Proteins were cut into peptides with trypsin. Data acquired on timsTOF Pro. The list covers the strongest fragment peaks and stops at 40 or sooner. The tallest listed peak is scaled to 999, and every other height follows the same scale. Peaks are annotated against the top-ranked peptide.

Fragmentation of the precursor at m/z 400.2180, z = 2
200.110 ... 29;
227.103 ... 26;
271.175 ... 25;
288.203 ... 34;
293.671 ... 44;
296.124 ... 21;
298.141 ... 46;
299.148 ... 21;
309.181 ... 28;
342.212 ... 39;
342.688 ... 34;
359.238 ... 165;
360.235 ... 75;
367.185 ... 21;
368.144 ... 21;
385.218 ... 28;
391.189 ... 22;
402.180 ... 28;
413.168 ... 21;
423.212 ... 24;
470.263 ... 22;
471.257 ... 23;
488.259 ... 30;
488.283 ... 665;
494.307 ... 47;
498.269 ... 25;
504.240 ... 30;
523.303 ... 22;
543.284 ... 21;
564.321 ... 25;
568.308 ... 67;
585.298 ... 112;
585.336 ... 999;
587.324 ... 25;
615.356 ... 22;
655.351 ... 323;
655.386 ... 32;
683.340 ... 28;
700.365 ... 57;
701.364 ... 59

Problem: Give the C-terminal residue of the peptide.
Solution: Arginine, R.

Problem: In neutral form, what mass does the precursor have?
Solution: The m/z less the proton mass (1.00728), all multiplied by 2, is 798.421 Da.

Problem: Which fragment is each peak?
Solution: y2 = 288.203, y3 = 359.238, y4 = 488.283, y5 = 585.336, y6 = 700.365, y2-NH3 = 271.175, y3-NH3 = 342.212, y4-NH3 = 471.257, y5-NH3 = 568.308, y6-NH3 = 683.340, int PE = 227.103, int PEA = 298.141, int DPEA = 413.168

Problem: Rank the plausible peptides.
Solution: VDPEALR - firm